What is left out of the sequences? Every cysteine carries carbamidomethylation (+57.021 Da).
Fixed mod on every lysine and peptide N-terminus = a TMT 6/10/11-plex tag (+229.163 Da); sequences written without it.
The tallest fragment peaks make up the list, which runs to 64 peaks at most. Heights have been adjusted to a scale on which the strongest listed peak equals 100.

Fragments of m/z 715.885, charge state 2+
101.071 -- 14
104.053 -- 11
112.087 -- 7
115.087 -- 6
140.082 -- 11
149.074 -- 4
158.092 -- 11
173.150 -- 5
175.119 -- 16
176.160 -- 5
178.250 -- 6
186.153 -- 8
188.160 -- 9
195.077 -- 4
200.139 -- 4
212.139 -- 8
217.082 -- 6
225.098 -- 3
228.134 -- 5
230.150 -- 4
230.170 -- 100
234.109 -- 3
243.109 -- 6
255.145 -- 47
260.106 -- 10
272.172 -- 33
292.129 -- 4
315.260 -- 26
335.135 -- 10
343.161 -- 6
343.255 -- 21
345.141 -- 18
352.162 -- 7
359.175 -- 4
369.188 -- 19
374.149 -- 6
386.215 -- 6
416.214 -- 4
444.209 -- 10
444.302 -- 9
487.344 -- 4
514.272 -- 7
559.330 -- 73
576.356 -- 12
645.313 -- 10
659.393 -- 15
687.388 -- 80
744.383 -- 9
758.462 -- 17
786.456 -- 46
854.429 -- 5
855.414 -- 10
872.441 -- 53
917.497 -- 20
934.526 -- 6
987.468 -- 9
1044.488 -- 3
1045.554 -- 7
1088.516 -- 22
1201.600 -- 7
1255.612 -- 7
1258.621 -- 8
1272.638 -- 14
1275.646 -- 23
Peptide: LTDQVMQNPR
Confidence: 99%
PTMs: only the fixed ones | Molecular formula: C57[13C]4H104N17[15N]O19S | Explained intensity: 80% | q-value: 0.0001 | Taxon: Homo sapiens | Observed mass: 1429.755 Da | Residues whose order the peaks leave open: none
Ions assigned:
101.071 -- 14 [imm Q]
104.053 -- 11 [imm M]
112.087 -- 7 [imm R-17]
115.087 -- 6 [?]
140.082 -- 11 [?]
149.074 -- 4 [?]
158.092 -- 11 [y1-17]
173.150 -- 5 [?]
175.119 -- 16 [y1]
176.160 -- 5 [?]
178.250 -- 6 [?]
186.153 -- 8 [?]
188.160 -- 9 [?]
195.077 -- 4 [?]
200.139 -- 4 [internal QV-28]
212.139 -- 8 [?]
217.082 -- 6 [internal TD]
225.098 -- 3 [?]
228.134 -- 5 [internal QV]
230.150 -- 4 [?]
230.170 -- 100 [intact tag]
234.109 -- 3 [?]
243.109 -- 6 [internal QN]
255.145 -- 47 [y2-17]
260.106 -- 10 [internal MQ]
272.172 -- 33 [y2]
292.129 -- 4 [?]
315.260 -- 26 [a1]
335.135 -- 10 [?]
343.161 -- 6 [internal DQV]
343.255 -- 21 [b1]
345.141 -- 18 [internal TDQ]
352.162 -- 7 [?]
359.175 -- 4 [internal QVM]
369.188 -- 19 [y3-17]
374.149 -- 6 [internal MQN]
386.215 -- 6 [y3]
416.214 -- 4 [?]
444.209 -- 10 [internal TDQV]
444.302 -- 9 [b2]
487.344 -- 4 [?]
514.272 -- 7 [y4]
559.330 -- 73 [b3]
576.356 -- 12 [?]
645.313 -- 10 [y5]
659.393 -- 15 [a4]
687.388 -- 80 [b4]
744.383 -- 9 [y6]
758.462 -- 17 [a5]
786.456 -- 46 [b5]
854.429 -- 5 [?]
855.414 -- 10 [y7-17]
872.441 -- 53 [y7]
917.497 -- 20 [b6]
934.526 -- 6 [?]
987.468 -- 9 [y8]
1044.488 -- 3 [?]
1045.554 -- 7 [b7]
1088.516 -- 22 [y9]
1201.600 -- 7 [?]
1255.612 -- 7 [?]
1258.621 -- 8 [?]
1272.638 -- 14 [?]
1275.646 -- 23 [?]

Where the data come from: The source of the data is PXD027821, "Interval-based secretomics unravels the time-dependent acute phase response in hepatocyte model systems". The sample was taken from Homo sapiens. Sample conditions: material: secretome (cell culture supernatant). Protease for the digest: trypsin. Mass spectrometer used: Q Exactive.